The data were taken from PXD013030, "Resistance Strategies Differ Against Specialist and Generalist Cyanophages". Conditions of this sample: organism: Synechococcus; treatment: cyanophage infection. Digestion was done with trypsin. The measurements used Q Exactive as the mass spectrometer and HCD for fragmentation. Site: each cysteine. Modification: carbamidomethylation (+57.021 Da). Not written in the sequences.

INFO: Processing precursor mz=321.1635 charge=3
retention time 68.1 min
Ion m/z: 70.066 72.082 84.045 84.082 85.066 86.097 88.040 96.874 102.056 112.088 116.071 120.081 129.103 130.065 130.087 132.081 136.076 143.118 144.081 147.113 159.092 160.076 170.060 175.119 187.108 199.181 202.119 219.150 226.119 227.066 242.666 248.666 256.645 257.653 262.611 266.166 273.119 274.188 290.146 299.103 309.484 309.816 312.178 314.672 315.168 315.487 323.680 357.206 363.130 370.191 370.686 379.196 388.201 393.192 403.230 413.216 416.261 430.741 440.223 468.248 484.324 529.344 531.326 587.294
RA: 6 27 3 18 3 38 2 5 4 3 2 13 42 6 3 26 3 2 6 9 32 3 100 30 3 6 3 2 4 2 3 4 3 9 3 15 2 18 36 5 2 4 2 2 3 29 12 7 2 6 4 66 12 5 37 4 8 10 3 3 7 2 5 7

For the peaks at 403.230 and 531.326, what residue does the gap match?
The interval measures 128.096 and matches lysine (K), residue mass 128.095.

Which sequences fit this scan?
WEDKLDR
Chance of being right: 99%
Competing matches: n/a

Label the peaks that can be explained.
{"Imm-E-H2O": 84.045, "Imm-K-NH3": 84.082, "Imm-L/I": 86.097, "Imm-D": 88.040, "Imm-E": 102.056, "Imm-R-NH3": 112.088, "Imm-W": 159.092, "y1": 175.119, "y3(2+)": 202.119, "y4-NH3(2+)": 257.653, "y4(2+)": 266.166, "y2-NH3": 273.119, "y2": 290.146, "y5-H2O(2+)": 314.672, "y5-NH3(2+)": 315.168, "precursor-NH3(3+)": 315.487, "y5(2+)": 323.680, "y6-H2O(2+)": 379.196, "y6(2+)": 388.201, "y3": 403.230, "y4": 531.326}

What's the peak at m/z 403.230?
What appears at m/z 403.230 is y3, namely the last 3 residues (LDR), charge 1+.

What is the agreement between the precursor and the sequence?
Since the calculated m/z is 321.1628, the error works out to +2.3 ppm.

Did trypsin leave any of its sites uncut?
The sequence shows 1: after K4.